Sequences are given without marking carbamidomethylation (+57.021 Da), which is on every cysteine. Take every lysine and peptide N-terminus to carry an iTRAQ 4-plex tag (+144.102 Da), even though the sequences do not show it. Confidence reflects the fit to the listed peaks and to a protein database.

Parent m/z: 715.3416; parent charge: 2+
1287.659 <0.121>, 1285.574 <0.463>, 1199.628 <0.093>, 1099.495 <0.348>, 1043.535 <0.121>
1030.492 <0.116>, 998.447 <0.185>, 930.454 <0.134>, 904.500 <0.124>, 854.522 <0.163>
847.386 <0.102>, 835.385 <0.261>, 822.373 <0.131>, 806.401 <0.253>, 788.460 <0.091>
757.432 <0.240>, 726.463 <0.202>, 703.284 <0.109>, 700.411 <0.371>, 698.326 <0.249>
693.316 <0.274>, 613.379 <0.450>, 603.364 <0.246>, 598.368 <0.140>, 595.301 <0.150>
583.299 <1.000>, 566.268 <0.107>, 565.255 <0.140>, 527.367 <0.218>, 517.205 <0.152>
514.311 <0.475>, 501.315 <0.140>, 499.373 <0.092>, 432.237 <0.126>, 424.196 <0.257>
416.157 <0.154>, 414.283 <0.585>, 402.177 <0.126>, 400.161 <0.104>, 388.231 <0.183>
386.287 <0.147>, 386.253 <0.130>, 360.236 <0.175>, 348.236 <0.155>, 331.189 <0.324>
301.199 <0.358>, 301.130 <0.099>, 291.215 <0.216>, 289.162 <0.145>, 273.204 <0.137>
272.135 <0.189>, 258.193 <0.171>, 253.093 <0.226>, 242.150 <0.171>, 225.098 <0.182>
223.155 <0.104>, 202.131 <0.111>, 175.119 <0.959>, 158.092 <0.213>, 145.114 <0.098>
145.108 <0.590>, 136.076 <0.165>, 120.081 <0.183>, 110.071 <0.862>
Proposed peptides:
1. WTYHDFFNR (high)
Molecular formula: C66[13C]3H88N17[15N]O16
Mass error: -0.7 ppm
Matched intensity: 46%
Cleavages seen: 7 of 8
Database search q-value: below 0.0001
From protein: Unconventional myosin-Vb (Myo5b, P21271)
Stretches of unproven order: none
Annotated peaks: 175.119 [y1], 289.162 [y2], 583.299 [y4], 698.326 [y5], 835.385 [y6], 998.447 [y7], 1099.495 [y8], 331.189 [b1], 432.237 [b2], 595.301 [b3], 847.386 [b5], 424.196 [b5++], 158.092 [y1-NH3], 272.135 [y2-NH3], 566.268 [y4-NH3], 400.161 [int HDF], 402.177 [int TYH], 416.157 [int YHD], 517.205 [int TYHD], 110.071 [H immonium], 120.081 [F immonium], 136.076 [Y immonium], 145.108 [intact tag]

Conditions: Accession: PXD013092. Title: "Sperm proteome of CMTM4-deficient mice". The sample originates from Mus musculus. The sample: material: sperm; itraq mix: Cmtm4 knockout and wild type. Enzyme: trypsin. For these measurements the instrument was Q Exactive.